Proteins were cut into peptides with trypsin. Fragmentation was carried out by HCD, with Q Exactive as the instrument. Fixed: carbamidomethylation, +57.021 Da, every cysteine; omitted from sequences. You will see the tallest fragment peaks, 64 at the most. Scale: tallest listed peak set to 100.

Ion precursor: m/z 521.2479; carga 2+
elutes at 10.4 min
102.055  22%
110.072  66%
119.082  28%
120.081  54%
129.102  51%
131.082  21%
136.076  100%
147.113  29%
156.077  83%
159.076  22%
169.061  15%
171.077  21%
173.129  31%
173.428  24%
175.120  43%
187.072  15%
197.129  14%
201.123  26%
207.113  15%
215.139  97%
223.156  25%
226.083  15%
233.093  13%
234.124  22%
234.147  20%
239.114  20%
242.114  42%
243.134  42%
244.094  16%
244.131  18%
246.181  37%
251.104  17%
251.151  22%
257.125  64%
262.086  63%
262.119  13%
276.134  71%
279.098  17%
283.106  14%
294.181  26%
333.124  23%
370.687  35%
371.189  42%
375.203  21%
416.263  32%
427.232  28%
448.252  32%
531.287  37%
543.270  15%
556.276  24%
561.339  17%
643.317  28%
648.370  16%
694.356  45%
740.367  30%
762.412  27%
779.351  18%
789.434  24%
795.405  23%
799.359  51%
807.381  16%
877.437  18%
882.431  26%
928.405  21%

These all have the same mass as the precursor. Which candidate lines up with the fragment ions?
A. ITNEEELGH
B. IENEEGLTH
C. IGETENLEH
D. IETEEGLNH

Option: B; peptide: IENEEGLTH. The matched b and y ions number 3 for A, 7 for B, 2 for C and 4 for D.

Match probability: 99%
Assigned peaks:
| m/z | ion |
|---|---|
| 215.139 | a2 |
| 156.077 | y1 |
| 110.072 | H immonium |
| 257.125 | y2 |
| 799.359 | y7 |
| 243.134 | b2 |
| 427.232 | y4 |
| 556.276 | y5 |
| 102.055 | E immonium |
| 928.405 | y8 |
| 239.114 | y2-H2O |